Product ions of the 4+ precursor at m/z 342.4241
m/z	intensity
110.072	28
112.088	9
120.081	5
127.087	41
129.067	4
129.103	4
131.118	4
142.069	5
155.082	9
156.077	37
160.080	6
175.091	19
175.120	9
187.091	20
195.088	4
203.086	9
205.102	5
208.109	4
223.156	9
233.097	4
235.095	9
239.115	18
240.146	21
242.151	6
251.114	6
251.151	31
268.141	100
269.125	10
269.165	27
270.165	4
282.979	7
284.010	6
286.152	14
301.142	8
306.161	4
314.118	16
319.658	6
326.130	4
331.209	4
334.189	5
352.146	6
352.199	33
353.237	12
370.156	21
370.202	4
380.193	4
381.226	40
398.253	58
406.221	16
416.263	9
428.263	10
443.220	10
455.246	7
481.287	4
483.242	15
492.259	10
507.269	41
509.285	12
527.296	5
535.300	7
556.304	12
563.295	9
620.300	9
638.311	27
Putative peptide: ERLQAMMTHLH
Match confidence: high, 99%
Modified residues: none
Formula: C57H95N19O16S2
Calculated monoisotopic mass: 1365.6646 Da
Mass error: +2.0 ppm
Marked peaks:
110.072	28	imm(H)
112.088	9	imm(R-NH3)
120.081	5	none
127.087	41	none
129.067	4	none
129.103	4	none
131.118	4	none
142.069	5	none
155.082	9	none
156.077	37	y1
160.080	6	none
175.091	19	AM-CO internal
175.120	9	none
187.091	20	none
195.088	4	none
203.086	9	AM internal
205.102	5	MT-CO internal
208.109	4	none
223.156	9	none
233.097	4	MT internal
235.095	9	none
239.115	18	TH internal
240.146	21	none
242.151	6	LQ internal
251.114	6	none
251.151	31	y2-H2O
268.141	100	b2-H2O
269.125	10	b2-NH3
269.165	27	y2
270.165	4	none
282.979	7	none
284.010	6	none
286.152	14	b2
301.142	8	none
306.161	4	none
314.118	16	none
319.658	6	y5²⁺
326.130	4	none
331.209	4	none
334.189	5	THL-H2O internal
352.146	6	MTH-H2O internal
352.199	33	THL internal
353.237	12	none
370.156	21	MTH internal
370.202	4	none
380.193	4	none
381.226	40	b3-H2O
398.253	58	RLQ internal
406.221	16	y3
416.263	9	none
428.263	10	none
443.220	10	none
455.246	7	none
481.287	4	none
483.242	15	MTHL internal
492.259	10	none
507.269	41	y4
509.285	12	b4-H2O
527.296	5	b4
535.300	7	none
556.304	12	none
563.295	9	none
620.300	9	y5-H2O
638.311	27	y5

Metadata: Organism: Homo sapiens. Which fragmentation method? HCD.